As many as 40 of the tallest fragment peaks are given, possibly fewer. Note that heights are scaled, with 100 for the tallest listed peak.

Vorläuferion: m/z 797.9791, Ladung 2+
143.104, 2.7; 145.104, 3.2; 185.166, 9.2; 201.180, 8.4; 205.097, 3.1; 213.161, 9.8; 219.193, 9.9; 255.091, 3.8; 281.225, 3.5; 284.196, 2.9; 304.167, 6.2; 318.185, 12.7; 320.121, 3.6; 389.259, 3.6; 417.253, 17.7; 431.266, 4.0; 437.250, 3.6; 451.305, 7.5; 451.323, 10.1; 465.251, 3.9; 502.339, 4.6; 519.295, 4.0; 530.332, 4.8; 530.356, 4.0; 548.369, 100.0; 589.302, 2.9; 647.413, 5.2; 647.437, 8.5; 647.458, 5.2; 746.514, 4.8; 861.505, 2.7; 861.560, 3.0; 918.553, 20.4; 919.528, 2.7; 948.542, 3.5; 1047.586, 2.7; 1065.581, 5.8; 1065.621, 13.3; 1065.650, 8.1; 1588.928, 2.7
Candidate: IVFGLFGDVVPK[+304.2054] 99%
Theoretical neutral mass: 1593.9437 Da
Error: -0.0 ppm
Bonds covered: 8 of 11
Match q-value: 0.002
Precursor neutral mass: 1593.944 Da
Residues whose order the peaks leave open: I1-V2, F3-G4, G7-D8
Labelled peaks: y2 at 548.37 | y6 at 918.55 | b4 at 417.25 | y7 at 1065.62 | y1 at 451.32 | b2 at 213.16 | a2 at 185.17 | y3 at 647.44 | int VFG at 304.17 | b5 at 530.33 | y4 at 746.51 | a5 at 502.34 | y2-H2O at 530.36 | int FGLF at 465.25 | int FGD at 320.12 | int FG at 205.10 | b10 at 1047.59

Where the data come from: The sample was sourced from Arachis hypogaea. Sample details: run type: fraction series; material: shell; extract: high-pH reversed-phase peptide fraction; itraq channels: mixed treatment conditions. The protease used was trypsin. Mass spectrometer used: TripleTOF 5600.